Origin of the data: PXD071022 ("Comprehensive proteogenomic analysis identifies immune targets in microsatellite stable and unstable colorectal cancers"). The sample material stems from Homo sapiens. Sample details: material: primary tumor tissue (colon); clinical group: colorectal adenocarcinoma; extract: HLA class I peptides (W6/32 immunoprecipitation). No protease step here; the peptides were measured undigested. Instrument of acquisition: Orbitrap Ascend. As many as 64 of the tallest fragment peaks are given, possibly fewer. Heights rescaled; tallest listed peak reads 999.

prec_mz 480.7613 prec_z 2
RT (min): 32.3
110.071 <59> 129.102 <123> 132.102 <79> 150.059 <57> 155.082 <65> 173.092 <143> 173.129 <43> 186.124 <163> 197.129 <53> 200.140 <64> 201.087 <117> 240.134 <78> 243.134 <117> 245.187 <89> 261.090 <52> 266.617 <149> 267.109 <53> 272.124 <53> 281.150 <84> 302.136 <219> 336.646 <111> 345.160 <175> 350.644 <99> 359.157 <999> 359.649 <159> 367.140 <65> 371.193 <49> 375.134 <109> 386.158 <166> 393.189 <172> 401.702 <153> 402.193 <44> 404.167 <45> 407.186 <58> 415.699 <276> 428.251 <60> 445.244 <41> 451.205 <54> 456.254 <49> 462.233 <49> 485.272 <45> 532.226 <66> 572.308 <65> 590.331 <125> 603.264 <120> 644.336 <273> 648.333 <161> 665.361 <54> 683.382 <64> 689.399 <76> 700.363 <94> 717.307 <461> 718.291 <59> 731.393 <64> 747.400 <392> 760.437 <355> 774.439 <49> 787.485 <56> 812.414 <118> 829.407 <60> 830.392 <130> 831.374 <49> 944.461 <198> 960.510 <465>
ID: AEAVKEKW (high)
Mods: none
Calculated mass: 959.5076 Da
Precursor error: +0.4 ppm
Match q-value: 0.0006
Protein's organism: Homo sapiens
Precursor neutral mass: 959.508 Da
Order not shown by the fragments: E6-W8
Assigned peaks: 173.092 -> a2+, 201.087 -> b2+, 272.124 -> b3+, 371.193 -> b4+, 445.244 -> y7++, 462.233 -> y3+, 590.331 -> y4+, 689.399 -> y5+, 760.437 -> y6+, 960.510 -> precursor+